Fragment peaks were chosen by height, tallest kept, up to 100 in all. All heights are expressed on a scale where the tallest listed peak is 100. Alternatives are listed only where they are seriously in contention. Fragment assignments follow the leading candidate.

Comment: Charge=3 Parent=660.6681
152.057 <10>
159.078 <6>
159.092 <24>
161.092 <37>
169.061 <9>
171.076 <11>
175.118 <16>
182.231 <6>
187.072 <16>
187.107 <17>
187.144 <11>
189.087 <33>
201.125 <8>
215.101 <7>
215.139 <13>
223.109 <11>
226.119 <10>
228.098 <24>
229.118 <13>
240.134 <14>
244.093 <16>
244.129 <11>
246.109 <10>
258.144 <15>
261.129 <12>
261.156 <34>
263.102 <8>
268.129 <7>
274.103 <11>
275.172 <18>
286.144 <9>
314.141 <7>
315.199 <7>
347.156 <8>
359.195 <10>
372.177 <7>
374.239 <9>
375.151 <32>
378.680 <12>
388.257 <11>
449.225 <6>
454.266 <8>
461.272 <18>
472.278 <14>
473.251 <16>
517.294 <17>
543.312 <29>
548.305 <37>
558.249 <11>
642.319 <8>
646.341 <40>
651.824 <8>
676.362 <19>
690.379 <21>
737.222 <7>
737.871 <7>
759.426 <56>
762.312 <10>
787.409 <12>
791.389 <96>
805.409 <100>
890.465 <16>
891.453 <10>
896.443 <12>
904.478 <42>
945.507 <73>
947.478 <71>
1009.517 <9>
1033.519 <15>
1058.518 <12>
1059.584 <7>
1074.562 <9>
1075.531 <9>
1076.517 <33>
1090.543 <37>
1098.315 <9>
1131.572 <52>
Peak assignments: 159.078 (EG-CO internal); 169.061 (EG-H2O internal); 187.072 (EG internal); 187.107 (DV-CO internal); 187.144 (TL-CO internal); 201.125 (SI internal); 215.101 (DV internal); 215.139 (TL internal); 229.118 (VE internal); 240.134 (b2-H2O+); 244.093 (DQ internal); 244.129 (y2-NH3+); 258.144 (b2+); 261.156 (y2+); 263.102 (FD internal); 359.195 (b3+); 374.239 (y3+); 454.266 (b4-H2O+); 461.272 (y4+); 472.278 (b4+); 543.312 (b5+); 548.305 (y5+); 676.362 (y6+); 690.379 (b6+); 791.389 (y7+); 805.409 (b7+); 890.465 (y8+); 904.478 (b8+); 947.478 (y9+); 1033.519 (b9+); 1058.518 (y10-H2O+); 1076.517 (y10+); 1090.543 (b10+)
Top hit: KETLAFDVEGVDQSSINK 99%
Modifications: none
Monoisotopic mass: 1978.9848 Da
Cleavages seen: 15 of 17
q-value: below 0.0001
From protein: Type II/III secretion system secretin-like domain-containing protein (aq_585, O66850)
Neutral mass: 1978.982 Da
Apparently also in the isolation window: TSGEWLEEIQK (2+, m/z 660.33): 189.087 (b2+); 246.109 (b3+); 275.172 (y2+); 375.151 (b4+); 388.257 (y3+); 517.294 (y4+); 646.341 (y5+); 759.426 (y6+); 945.507 (y7+); 1131.572 (y9+)

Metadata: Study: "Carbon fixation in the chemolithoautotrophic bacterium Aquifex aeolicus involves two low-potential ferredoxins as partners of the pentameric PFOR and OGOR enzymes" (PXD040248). Organism(s): Aquifex aeolicus. Sample conditions: strain: VF5; material: cells; medium: SME mineral medium with thiosulfate under H2/CO2; time: late exponential phase; extract: total protein extract (5% SDS), S-Trap digestion. Proteolysis: trypsin. Acquisition: HCD on Q Exactive.